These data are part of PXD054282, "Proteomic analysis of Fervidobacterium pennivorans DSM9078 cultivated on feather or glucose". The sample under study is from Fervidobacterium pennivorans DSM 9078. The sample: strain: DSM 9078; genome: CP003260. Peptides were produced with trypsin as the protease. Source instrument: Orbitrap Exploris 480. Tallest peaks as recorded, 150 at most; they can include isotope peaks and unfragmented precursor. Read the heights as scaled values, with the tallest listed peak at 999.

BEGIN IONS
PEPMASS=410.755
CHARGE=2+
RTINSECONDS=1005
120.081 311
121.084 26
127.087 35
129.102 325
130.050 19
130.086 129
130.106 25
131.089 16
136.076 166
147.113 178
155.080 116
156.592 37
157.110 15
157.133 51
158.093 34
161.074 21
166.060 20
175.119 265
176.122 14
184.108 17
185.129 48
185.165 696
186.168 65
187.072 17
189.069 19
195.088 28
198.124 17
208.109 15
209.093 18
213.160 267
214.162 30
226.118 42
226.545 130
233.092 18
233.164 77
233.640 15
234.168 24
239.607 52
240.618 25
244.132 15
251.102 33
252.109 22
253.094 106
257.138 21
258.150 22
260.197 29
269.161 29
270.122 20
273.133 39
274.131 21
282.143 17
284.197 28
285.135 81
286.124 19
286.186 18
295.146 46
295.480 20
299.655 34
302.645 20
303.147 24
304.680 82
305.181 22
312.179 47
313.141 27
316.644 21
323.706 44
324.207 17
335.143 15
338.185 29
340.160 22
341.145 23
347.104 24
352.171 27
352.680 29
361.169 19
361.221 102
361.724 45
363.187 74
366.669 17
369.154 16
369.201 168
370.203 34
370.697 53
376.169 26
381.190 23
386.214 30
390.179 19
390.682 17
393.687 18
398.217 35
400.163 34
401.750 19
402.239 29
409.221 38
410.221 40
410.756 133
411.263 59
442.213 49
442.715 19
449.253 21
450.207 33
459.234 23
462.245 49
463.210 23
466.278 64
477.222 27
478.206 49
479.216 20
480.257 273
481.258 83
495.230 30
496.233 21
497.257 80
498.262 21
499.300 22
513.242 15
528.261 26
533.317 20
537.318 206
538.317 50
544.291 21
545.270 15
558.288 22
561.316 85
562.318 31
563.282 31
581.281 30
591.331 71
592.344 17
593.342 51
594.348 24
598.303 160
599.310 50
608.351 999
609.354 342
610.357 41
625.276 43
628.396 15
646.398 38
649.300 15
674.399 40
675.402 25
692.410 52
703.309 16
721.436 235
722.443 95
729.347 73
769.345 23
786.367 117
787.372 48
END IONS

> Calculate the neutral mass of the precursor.
The calculation (m/z − 1.00728) × 2 returns 819.495 Da.

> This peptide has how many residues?
It has 7 residues.

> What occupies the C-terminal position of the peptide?
K = lysine.

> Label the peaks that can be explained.
y1 +K at 147.113, y3 +YR at 466.278, y4 +A at 537.318, y4^2 at 269.161, y5 +A at 608.351, y5^2 at 304.680, y6 +L at 721.436, y6^2 at 361.221, b2 +VL at 213.160, b3 +A at 284.197, b6 +AYR at 674.399, y1-H2O at 129.102, y1-NH3 at 130.086, y2-NH3 at 286.186, y3-NH3 at 449.253, y5-NH3 at 591.331, a2 at 185.165, parent-H2O^2 at 401.750, parent-NH3^2 at 402.239, parent^2 at 410.756, LA-CO internal at 157.133, LA internal at 185.129, AAYR internal at 462.245, imm. Y at 136.076, y1-H2O isotope at 130.106, y1-NH3 isotope at 131.089, a2 isotope at 186.168, b2 isotope at 214.162, y5^2 isotope at 305.181, y6^2 isotope at 361.724, y4 isotope at 538.317, y5 isotope at 609.354, y5 2nd isotope at 610.357, b6 isotope at 675.402, y6 isotope at 722.443

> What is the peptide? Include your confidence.
VLAAYRK (high)